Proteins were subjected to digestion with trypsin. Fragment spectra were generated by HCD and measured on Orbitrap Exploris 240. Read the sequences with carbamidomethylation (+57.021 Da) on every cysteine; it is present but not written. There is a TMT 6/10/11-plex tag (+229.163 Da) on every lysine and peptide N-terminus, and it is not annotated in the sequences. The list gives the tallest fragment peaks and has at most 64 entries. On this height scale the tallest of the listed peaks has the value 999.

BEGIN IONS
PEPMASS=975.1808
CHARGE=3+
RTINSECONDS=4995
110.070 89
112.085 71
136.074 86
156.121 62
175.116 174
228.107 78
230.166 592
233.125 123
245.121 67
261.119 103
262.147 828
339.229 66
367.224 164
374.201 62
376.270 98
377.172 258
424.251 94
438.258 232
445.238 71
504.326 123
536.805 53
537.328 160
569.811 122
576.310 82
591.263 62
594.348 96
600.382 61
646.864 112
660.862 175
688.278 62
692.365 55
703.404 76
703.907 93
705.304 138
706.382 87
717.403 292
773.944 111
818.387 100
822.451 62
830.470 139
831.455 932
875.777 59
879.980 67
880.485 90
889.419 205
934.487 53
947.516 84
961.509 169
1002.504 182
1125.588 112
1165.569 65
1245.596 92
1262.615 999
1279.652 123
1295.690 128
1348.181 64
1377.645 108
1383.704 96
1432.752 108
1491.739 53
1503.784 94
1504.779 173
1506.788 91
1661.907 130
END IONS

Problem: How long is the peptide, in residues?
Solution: Residue count: 24.

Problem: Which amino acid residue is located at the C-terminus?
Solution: R = arginine.

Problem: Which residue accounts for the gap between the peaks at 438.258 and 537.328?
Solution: Peak-to-peak difference 99.070; matches valine (V), residue mass 99.068.

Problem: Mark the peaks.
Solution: 175.116 y1, 262.147 y2, 377.172 y3, 591.263 y5, 705.304 y6, 818.387 y7, 889.419 y8, 1002.504 y9, 1165.569 y10, 1262.615 y11, 1377.645 y12, 367.224 b1, 438.258 b2, 537.328 b3, 594.348 b4, 424.251 b6 2+, 536.805 b8 2+, 660.862 b10 2+, 717.403 b11 2+, 773.944 b12 2+, 1661.907 b13, 831.455 b13 2+, 879.980 b14 2+, 961.509 b15 2+, 245.121 y2-NH3, 688.278 y6-NH3, 1245.596 y11-NH3, 830.470 b6-NH3, 822.451 b13-H2O 2+, 339.229 a1, 233.125 int(PY-CO), 261.119 int(PY), 374.201 int(PYI), 445.238 int(PYIA), 110.070 Imm-H, 112.085 Imm-R-NH3, 136.074 Imm-Y, 230.166 tag ion, 880.485 b14 2+ M+1

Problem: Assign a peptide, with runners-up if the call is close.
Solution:
#1 HAVGPRPQTFLLDPYIALNVDDSR (prob. 0.99)

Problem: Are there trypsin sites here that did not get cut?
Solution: Zero.

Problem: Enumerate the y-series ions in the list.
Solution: y1, y2, y3, y5, y6, y7, y8, y9, y10, y11 and y12.

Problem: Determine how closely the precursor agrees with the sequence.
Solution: Since the calculated m/z is 975.1924, the error works out to -11.9 ppm.

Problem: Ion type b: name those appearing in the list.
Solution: b1, b2, b3, b4, b6, b8, b10, b11, b12, b13, b14 and b15.